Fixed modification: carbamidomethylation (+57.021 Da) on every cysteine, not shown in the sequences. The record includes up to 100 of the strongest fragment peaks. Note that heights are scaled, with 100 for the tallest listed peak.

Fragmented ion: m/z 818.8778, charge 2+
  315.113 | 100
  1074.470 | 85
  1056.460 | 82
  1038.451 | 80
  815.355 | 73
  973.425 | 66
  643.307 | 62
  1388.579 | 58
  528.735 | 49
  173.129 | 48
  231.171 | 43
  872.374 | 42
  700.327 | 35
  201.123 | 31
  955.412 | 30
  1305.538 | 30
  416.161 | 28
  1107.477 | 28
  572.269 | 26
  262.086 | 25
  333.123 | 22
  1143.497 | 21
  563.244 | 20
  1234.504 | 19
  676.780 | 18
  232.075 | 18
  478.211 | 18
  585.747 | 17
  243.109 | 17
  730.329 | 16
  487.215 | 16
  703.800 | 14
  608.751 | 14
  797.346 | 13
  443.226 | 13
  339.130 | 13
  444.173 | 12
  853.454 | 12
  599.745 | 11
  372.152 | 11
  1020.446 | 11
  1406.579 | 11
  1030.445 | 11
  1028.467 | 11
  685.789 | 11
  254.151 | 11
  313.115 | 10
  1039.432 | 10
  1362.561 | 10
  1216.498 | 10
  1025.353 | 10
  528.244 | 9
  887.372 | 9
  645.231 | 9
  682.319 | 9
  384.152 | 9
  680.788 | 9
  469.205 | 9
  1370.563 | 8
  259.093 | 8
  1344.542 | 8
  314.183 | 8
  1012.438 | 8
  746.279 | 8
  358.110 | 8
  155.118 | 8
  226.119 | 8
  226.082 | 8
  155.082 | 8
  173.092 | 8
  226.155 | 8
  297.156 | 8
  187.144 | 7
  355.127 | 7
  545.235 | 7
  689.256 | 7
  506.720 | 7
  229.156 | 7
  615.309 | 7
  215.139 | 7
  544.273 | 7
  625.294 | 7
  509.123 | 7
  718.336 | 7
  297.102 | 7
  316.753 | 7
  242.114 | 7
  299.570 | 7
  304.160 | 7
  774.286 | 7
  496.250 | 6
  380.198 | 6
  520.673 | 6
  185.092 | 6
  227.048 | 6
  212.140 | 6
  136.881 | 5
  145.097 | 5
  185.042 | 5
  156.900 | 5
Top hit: KANEEAGDGTTCATVL
Match probability: 99%
PTMs: only the fixed ones; Calculated monoisotopic mass: 1635.7410 Da; Precursor mass error: +0.0 ppm; Intensity explained: 63%; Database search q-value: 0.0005; Residues whose order the peaks leave open: K1-N3, V15-L16
Annotated peaks:
mz,ion
315.113,int TCA-H2O
1074.470,b11
1056.460,b11-H2O
815.355,b8
973.425,b10
643.307,b6
1388.579,b14-H2O
528.735,b11-H2O^2
173.129,int TV-CO
231.171,y2
872.374,b9
700.327,b7
201.123,int TV
955.412,b10-H2O
1305.538,b13
572.269,b5
262.086,int TC
333.123,int TCA
1234.504,b12
232.075,int CA
478.211,b10-H2O^2
487.215,b10^2
703.800,b14^2
608.751,b12-H2O^2
797.346,b8-H2O
443.226,b4
444.173,int ANEE
1406.579,b14
1216.498,b12-H2O
682.319,b7-H2O
259.093,int EE
314.183,b3
155.082,int AT-H2O
173.092,int AT
297.156,b3-NH3
615.309,a6
544.273,a5
625.294,b6-H2O
145.097,int AT-CO

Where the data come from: Taxonomy: Caenorhabditis elegans. Conditions of this sample: strain: syp-4::ha(ie29); gfp::cosa-1(meIs8); genotype: HA-tagged SYP-4, GFP-tagged COSA-1; material: meiotic nuclei from germline; time: young adult (48 hours after L1); medium: peptone-enriched nematode growth medium with E. coli OP50; treatment: bait: anti-HA antibody (SYP-4::HA); extract: anti-HA immunoprecipitation, in-gel digestion. The digestion used chymotrypsin.